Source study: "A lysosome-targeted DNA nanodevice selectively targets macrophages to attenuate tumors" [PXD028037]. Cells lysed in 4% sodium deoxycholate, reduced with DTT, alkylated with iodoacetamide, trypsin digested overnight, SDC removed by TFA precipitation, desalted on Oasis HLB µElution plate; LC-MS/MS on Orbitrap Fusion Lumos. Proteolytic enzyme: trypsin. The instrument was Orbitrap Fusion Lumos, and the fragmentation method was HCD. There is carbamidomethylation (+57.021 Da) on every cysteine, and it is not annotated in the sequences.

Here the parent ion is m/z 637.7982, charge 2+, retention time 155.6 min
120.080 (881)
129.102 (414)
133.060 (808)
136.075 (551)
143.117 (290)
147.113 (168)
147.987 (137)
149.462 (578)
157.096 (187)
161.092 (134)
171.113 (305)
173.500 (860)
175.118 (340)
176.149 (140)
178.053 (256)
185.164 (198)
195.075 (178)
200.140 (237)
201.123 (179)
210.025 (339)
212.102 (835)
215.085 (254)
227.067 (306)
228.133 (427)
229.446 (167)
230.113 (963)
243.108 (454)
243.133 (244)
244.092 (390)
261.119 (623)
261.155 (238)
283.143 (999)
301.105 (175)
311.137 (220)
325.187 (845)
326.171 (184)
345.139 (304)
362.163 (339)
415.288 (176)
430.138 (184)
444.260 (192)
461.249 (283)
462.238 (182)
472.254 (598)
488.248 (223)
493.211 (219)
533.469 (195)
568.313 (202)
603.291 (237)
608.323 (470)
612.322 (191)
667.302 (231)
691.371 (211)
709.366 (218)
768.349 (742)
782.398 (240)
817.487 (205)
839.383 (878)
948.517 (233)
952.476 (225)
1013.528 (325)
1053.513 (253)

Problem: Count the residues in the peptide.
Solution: 10 residues long.

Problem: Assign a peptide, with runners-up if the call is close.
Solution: FYPNLFMTQN
ID confidence: very strong, 99%
Not ruled out: n/a

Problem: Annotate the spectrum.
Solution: [(133.06, "y1"), (261.12, "y2"), (362.16, "y3"), (493.21, "y4"), (311.14, "b2"), (782.40, "b6"), (243.11, "y2-H2O"), (244.09, "y2-NH3"), (345.14, "y3-NH3"), (283.14, "a2"), (325.19, "internal PNL"), (472.25, "internal PNLF"), (488.25, "internal YPNL"), (603.29, "internal PNLFM"), (120.08, "imm F"), (136.08, "imm Y")]

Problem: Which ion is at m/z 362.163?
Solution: Assignment for m/z 362.163: y3, i.e. the last 3 residues (TQN), charge 1+.

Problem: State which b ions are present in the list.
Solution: b2 and b6.

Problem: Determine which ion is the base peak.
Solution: m/z 283.143 represents a2, namely the first 2 residues (FY), charge 1+, minus CO.